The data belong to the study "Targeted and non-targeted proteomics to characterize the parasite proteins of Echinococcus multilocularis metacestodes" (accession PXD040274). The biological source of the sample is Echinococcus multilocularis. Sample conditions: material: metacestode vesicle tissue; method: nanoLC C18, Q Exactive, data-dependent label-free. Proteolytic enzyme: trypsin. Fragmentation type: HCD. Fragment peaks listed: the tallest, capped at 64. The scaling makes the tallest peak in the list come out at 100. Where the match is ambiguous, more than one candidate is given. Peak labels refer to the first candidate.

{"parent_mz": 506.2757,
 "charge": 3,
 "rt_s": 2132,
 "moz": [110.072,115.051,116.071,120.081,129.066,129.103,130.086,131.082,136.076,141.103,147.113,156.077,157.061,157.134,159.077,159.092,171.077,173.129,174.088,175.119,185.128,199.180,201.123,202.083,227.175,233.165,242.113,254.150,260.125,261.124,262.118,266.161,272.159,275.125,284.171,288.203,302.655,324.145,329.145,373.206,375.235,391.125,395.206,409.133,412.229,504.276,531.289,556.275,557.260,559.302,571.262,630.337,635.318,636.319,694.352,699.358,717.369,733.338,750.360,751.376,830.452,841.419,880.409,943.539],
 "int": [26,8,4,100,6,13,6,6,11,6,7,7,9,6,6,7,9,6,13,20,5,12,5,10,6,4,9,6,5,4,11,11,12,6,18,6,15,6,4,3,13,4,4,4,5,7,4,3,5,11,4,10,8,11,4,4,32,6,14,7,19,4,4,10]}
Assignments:
m/z 147.113: y1
m/z 284.171: y2
m/z 412.229: y3
m/z 559.302: y4
m/z 630.337: y5
m/z 717.369: y6
m/z 830.452: y7
m/z 943.539: y8
m/z 202.083: b2
m/z 129.103: y1-18
m/z 130.086: y1-17
m/z 266.161: y2-18
m/z 395.206: y3-17
m/z 699.358: y6-18
m/z 556.275: b6-18
m/z 557.260: b6-17
m/z 174.088: a2
m/z 131.082: internal SA-28
m/z 157.134: internal AL-28
m/z 159.077: internal SA
m/z 173.129: internal LS-28
m/z 185.128: internal AL
m/z 199.180: internal LL-28
m/z 201.123: internal LS
m/z 227.175: internal LL
m/z 242.113: internal TSA-18
m/z 254.150: internal SAL-18
m/z 260.125: internal TSA
m/z 272.159: internal SAL
m/z 373.206: internal TSAL
m/z 110.072: imm H
m/z 120.081: imm F
Interpretation: NSTSALLLSAFQHK [99%]
Modifications: none | Chemical formula: C67H109N19O21 | Calculated mass: 1515.8045 Da | Mass error: +0.5 ppm | Source protein: Annexin (EmuJ_000193700, A0A087W0H7)